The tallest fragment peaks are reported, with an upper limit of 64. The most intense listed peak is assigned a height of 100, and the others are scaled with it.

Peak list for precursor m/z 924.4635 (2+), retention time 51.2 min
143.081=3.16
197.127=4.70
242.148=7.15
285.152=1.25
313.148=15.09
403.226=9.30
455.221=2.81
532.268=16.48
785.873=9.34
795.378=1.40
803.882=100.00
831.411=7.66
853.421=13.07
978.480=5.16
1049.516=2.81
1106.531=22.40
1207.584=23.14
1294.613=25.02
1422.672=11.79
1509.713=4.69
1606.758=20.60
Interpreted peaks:
143.081  b2
197.127  internal VP
242.148  b3
313.148  internal PSGA
403.226  y3
532.268  y4
803.882  y16(2+)
831.411  y7
853.421  y17(2+)
978.480  y8
1049.516  y9
1106.531  y10
1207.584  y11
1294.613  y12
1422.672  y14
1509.713  y15
1606.758  y16
Top candidate: AAVPSGASTGAFEAVELRD
Confidence: confident, 99%
Mods: none | Precursor error: +3.4 ppm | Cleavages seen: 12 of 18

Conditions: Conditions of this sample: organism: Homo sapiens; material: dental calculus (ancient). Proteolysis was carried out with trypsin. MS instrument: Q Exactive HF.